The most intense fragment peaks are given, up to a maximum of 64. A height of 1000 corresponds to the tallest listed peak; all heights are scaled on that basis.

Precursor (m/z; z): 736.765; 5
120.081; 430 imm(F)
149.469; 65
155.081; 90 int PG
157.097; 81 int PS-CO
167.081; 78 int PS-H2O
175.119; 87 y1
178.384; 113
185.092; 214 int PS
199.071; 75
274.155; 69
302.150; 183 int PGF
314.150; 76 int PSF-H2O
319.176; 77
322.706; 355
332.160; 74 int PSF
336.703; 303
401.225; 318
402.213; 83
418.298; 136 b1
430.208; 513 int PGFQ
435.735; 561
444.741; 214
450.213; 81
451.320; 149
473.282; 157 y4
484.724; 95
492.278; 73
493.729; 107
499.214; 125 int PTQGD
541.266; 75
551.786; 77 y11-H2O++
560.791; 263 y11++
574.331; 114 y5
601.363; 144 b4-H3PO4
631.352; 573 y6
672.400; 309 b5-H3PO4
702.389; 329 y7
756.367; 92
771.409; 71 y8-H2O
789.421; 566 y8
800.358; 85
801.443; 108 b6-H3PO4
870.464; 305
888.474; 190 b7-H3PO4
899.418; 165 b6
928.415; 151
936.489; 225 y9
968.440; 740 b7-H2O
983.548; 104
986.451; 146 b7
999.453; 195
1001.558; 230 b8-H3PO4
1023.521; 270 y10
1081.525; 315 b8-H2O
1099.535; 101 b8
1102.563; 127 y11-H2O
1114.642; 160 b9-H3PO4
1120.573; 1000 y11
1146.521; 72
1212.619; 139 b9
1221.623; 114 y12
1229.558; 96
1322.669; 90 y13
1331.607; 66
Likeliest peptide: [+304.2071]-LGGS[+79.9663]AESLIPGFQPTQGDAFTTPSFSAGTGLQR
Posterior probability: 0.99
Elemental formula: C153[13C]7H249N40[15N]2O55P; Share of listed intensity explained: 69%; Backbone bonds with an ion: 16 of 32; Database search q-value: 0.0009; Protein's organism: Mus musculus

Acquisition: The sample was sourced from Mus musculus. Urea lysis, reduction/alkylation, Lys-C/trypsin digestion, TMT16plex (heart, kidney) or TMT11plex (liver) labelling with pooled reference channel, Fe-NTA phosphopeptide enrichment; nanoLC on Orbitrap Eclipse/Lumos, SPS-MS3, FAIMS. The sample: strain: Collaborative Cross strains (mixed in multiplex); material: kidney; treatment: fasted 6 hours; extract: Fe-NTA phosphopeptide enrichment; multiplexed samples: male and female mice of 58 Collaborative Cross strains plus pooled reference. The protein sample was treated with trypsin for digestion. For these spectra the fragmentation method was HCD.